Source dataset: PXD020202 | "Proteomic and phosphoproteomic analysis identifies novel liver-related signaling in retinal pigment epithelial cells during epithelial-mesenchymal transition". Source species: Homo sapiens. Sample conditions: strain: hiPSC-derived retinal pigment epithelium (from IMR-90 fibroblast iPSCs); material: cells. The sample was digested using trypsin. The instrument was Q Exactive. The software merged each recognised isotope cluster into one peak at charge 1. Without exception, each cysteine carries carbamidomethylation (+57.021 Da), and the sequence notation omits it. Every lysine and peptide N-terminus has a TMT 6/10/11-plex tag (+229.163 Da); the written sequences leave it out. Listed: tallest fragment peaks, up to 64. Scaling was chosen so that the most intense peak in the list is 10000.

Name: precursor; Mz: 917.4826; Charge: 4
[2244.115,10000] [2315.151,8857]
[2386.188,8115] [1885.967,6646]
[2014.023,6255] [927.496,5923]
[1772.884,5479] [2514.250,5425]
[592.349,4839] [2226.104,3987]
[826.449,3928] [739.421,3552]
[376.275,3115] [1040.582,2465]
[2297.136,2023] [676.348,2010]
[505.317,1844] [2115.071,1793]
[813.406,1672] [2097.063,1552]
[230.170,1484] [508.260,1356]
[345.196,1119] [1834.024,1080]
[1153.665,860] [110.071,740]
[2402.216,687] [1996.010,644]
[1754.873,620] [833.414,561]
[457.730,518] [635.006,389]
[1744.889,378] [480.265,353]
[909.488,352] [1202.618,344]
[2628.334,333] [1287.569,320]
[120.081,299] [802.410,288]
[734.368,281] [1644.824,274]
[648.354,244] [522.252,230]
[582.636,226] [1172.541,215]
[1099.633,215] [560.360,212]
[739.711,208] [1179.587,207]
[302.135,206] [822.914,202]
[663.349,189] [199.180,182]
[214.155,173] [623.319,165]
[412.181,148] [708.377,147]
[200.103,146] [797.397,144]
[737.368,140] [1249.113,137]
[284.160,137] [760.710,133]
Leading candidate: DYPAHTEEDKQIQTEAAQLLTSFSEK [99%]
Modified residues: only the fixed ones; Chemical formula: C153[13C]12H259N36[15N]3O54; Calculated monoisotopic mass: 3665.9033 Da; Precursor mass error: -0.6 ppm; Cleavages seen: 24 of 25; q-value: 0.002; Taxon: Homo sapiens
What each peak is:
376.275,y1
505.317,y2
592.349,y3
739.421,y4
826.449,y5
927.496,y6
1040.582,y7
1153.665,y8
345.196,b1
508.260,b2
676.348,b4
813.406,b5
457.730,b6++
522.252,b7++
1172.541,b8
1287.569,b9
1644.824,b10
822.914,b10++
1772.884,b11
1885.967,b12
2014.023,b13
2115.071,b14
2244.115,b15
2315.151,b16
2386.188,b17
2514.250,b18
909.488,y6-H2O
1754.873,b11-H2O
1996.010,b13-H2O
2097.063,b14-H2O
2226.104,b15-H2O
2297.136,b16-H2O
1249.113,b18-NH3++
480.265,a2
648.354,a4
1744.889,a11
200.103,int. AQ
302.135,int. TEA
110.071,immonium H
120.081,immonium F
230.170,tag ion